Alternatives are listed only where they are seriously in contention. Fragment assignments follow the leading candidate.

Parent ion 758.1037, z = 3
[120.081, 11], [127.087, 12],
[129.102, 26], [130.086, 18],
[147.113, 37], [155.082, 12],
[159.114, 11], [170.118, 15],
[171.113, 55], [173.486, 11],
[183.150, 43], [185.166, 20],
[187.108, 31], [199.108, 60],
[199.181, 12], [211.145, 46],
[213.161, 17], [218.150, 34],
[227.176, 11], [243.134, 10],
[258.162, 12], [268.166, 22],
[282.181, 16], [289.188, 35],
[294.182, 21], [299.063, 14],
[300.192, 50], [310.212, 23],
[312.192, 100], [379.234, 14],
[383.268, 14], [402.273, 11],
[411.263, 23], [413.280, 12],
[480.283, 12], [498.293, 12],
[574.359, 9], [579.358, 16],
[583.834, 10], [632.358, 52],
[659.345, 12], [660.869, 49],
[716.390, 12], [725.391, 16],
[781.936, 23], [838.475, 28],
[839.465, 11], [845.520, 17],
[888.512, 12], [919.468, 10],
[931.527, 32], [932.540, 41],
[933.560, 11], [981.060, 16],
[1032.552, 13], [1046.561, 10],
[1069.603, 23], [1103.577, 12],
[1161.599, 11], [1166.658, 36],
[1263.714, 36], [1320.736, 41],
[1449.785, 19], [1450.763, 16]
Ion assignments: [(127.087, "internal GP-CO"), (129.102, "y(1)-H2O"), (130.086, "y(1)-NH3"), (147.113, "y(1)"), (155.082, "internal GP"), (159.114, "internal VS-CO"), (171.113, "a(2)"), (183.150, "internal PL-CO"), (185.166, "internal LV-CO"), (187.108, "internal VS"), (199.108, "b(2)"), (199.181, "internal LL-CO"), (211.145, "internal PL"), (213.161, "internal LV"), (218.150, "y(2)"), (227.176, "internal LL"), (243.134, "internal LE"), (282.181, "internal LVS-H2O"), (289.188, "y(3)"), (294.182, "b(3)-H2O"), (300.192, "internal LVS"), (310.212, "internal PLV"), (312.192, "b(3)"), (383.268, "a(4)"), (402.273, "y(4)"), (411.263, "b(4)"), (413.280, "internal SVLL"), (480.283, "b(5)-H2O"), (498.293, "b(5)"), (574.359, "y(6)"), (579.358, "b(6)-H2O"), (583.834, "y(11)^2+"), (632.358, "y(12)^2+"), (660.869, "y(13)^2+"), (716.390, "y(14)-H2O^2+"), (725.391, "y(14)^2+"), (781.936, "y(15)^2+"), (838.475, "y(16)^2+"), (845.520, "y(8)"), (931.527, "y(18)^2+"), (932.540, "y(9)"), (981.060, "y(19)^2+"), (1069.603, "y(10)"), (1166.658, "y(11)"), (1263.714, "y(12)"), (1320.736, "y(13)"), (1449.785, "y(14)")]
Peptide call: TPLVSVLLEGPPHSGK[+86.0368]TALAAK
ID confidence: highly likely, 85%
Monoisotopic mass: 2271.2838 Da | Precursor error: +2.4 ppm | Bond coverage: 18 of 21 | Protein match: Vesicle-fusing ATPase (Nsf, P46460) | Residues whose order the peaks leave open: T1-P2, G15-K16, T17-A18

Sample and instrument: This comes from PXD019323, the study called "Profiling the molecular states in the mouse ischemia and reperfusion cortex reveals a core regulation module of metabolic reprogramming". Sample source (organism): Mus musculus. The study examines how lactate accumulating during the ischemia stage of ischemic stroke affects brain injury through protein lysine lactylation. Label-free proteome and lactylproteome profiling compared mouse ischemic cortex from sham mice, mice after 6 h ischemia, and mice after 1.5 h ischemia plus 24 h reperfusion, with three replicates per group. Digestion protease: trypsin. The mass spectrometer used was Q Exactive Plus, with HCD as the fragmentation method.